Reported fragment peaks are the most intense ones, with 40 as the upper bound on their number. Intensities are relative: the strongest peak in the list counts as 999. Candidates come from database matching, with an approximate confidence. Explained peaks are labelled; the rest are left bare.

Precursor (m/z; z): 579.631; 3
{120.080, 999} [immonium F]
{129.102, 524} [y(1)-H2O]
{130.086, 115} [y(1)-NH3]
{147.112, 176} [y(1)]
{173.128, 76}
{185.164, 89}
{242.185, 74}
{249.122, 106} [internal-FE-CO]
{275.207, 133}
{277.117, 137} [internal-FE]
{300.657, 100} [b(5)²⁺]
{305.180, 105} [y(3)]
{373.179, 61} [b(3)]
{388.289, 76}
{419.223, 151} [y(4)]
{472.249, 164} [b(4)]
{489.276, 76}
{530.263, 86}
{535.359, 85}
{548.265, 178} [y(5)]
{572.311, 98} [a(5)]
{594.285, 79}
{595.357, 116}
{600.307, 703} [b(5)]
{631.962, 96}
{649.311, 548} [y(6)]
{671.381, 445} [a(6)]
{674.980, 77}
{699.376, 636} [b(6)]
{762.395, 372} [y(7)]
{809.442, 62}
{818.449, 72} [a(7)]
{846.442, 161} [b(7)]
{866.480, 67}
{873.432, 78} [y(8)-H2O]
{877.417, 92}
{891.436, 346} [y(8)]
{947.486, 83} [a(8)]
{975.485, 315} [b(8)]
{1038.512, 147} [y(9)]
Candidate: SREVQVFEITENSAK (0.99)
Modified residues: none
Explained intensity: 84%
Backbone bonds with an ion: 11 of 14
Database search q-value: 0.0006
Protein match: Collagen alpha-3(VI) chain (COL6A3, P12111)
Residues: 2992-3006
Organism: Homo sapiens
Precursor neutral mass: 1735.871 Da
Order not fixed by the main ion series: S1-E3, S13-A14

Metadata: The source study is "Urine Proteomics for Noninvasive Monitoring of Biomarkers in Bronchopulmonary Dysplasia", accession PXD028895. Organism: Homo sapiens. 50 µL urine processed by MStern Blotting (PVDF membrane-based 96-well digestion); LC-MS/MS on Q Exactive with data-dependent acquisition. Recorded for this sample: material: urine; time: within 72 hours of birth; extract: MStern Blotting tryptic digest. Peptides were produced with trypsin as the protease. Spectra from Q Exactive, fragmentation method HCD.